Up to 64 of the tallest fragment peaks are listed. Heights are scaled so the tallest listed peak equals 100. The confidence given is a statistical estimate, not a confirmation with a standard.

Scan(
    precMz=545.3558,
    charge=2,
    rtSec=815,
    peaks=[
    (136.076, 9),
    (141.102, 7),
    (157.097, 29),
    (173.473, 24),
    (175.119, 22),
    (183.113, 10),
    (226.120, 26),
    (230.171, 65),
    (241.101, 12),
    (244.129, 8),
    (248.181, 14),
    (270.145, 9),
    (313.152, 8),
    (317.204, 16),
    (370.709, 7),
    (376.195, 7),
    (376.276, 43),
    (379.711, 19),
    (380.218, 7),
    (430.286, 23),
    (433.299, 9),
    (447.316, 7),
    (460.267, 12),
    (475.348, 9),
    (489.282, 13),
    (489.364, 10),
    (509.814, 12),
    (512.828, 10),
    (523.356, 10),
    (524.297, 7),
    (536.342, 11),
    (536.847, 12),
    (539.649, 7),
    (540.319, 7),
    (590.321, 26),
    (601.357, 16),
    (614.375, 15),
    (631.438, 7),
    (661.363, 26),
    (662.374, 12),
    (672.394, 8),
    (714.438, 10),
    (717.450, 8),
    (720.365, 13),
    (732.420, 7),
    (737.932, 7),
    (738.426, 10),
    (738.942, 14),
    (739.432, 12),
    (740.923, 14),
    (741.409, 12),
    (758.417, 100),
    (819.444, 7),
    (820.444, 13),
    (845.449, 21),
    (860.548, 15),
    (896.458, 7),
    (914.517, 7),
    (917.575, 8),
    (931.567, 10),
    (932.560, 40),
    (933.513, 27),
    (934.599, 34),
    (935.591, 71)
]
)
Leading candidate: [TMT6plex]-SAAAALK[TMT6plex]
P(correct): 90%
Theoretical neutral mass: 1088.6959 Da | Error: +1.0 ppm | Cleavages seen: 4 of 6 | Precursor neutral mass: 1088.697 Da
Peak identities: tag ion = 230.17 | b1 = 317.20 | y1 = 376.28 | y2 = 489.36 | parent-NH3^2 = 536.85 | b5 = 601.36 | y4 = 631.44 | b6 = 714.44

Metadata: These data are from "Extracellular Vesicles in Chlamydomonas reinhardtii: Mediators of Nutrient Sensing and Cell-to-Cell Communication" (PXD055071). Sample organism: Chlamydomonas reinhardtii. Experimental condition: material: extracellular vesicles from culture medium. Cleaved with trypsin. How were the spectra acquired? On Orbitrap Fusion, using HCD.